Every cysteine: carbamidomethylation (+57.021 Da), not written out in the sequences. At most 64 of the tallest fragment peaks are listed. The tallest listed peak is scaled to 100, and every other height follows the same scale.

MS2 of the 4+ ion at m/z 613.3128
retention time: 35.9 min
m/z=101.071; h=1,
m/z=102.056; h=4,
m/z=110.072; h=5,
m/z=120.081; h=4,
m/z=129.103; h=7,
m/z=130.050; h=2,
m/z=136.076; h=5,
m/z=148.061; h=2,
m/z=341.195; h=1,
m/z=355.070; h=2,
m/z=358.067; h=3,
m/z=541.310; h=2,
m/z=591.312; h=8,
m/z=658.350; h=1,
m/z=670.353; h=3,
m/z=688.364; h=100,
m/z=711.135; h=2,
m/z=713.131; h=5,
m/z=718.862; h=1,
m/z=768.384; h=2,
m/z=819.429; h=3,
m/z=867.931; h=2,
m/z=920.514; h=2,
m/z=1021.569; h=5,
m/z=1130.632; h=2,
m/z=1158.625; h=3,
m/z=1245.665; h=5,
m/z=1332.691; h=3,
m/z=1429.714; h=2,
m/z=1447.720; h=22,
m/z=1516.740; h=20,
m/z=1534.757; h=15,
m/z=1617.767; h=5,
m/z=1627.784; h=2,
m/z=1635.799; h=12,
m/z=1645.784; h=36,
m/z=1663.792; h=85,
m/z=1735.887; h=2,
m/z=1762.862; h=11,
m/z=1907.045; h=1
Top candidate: YLRVSTVTTHSSDSEVPSRVTE [strong]
Modified residues: none
Theoretical neutral mass: 2449.2085 Da
Precursor mass error: +5.5 ppm
Backbone bonds with an ion: 11 of 21
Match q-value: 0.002
Species: Mus musculus
Precursor neutral mass: 2449.222 Da
Residues whose order the peaks leave open: Y1-T8, S18-T21
Peak assignments: 688.364: y6 | 1663.792: b15 | 1645.784: b15-H2O | 1447.720: b13 | 1516.740: b14-H2O | 1534.757: b14 | 1635.799: a15 | 1762.862: b16 | 591.312: y5 | 110.072: H immonium | 1245.665: b11 | 136.076: Y immonium | 1021.569: b9 | 102.056: E immonium | 1158.625: b10 | 1332.691: b12 | 670.353: y6-H2O | 148.061: y1 | 768.384: b21+++ | 1429.714: b13-H2O | 541.310: internal-PSRVT | 920.514: b8 | 130.050: y1-H2O | 1130.632: a10 | 341.195: internal-PSR

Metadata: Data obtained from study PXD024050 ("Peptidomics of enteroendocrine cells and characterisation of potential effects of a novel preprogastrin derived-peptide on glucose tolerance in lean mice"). Species: Mus musculus. Digestion: none; peptides measured without protease treatment. Run on Q Exactive.